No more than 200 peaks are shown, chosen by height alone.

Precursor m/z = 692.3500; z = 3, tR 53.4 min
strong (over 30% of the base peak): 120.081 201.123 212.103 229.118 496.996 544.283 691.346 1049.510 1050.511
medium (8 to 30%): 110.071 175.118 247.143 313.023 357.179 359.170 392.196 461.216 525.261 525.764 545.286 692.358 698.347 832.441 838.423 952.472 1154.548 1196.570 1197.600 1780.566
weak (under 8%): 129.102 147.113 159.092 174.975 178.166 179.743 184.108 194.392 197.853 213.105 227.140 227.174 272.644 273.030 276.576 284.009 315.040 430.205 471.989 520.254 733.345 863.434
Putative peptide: DLIGAPNPTFPNFFPNSAR (90%)
Chemical formula: C96H139N25O27
Protein: Glutaminyl-peptide cyclotransferase (QPCT, Q16769)
Protein's organism: Homo sapiens
Precursor neutral mass: 2074.028 Da
Order not fixed by the main ion series: D1-L2, I3-T9, P15-A18
Peak identities:
m/z 120.081: imm. F
m/z 175.118: y1
m/z 184.108: int(PN-CO)
m/z 201.123: a2
m/z 212.103: int(PN)
m/z 213.105: int(PN) 13C
m/z 227.174: int(LI)
m/z 229.118: b2
m/z 272.644: y5²⁺
m/z 359.170: int(FPN)
m/z 392.196: int(FFP)
m/z 430.205: y4-NH3
m/z 525.261: y9²⁺
m/z 544.283: y5
m/z 545.286: y5 13C
m/z 838.423: y7
m/z 952.472: y8
m/z 1049.510: y9
m/z 1050.511: y9 13C
m/z 1196.570: y10

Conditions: Sample from Homo sapiens. Tandem mass spectra were obtained by HCD.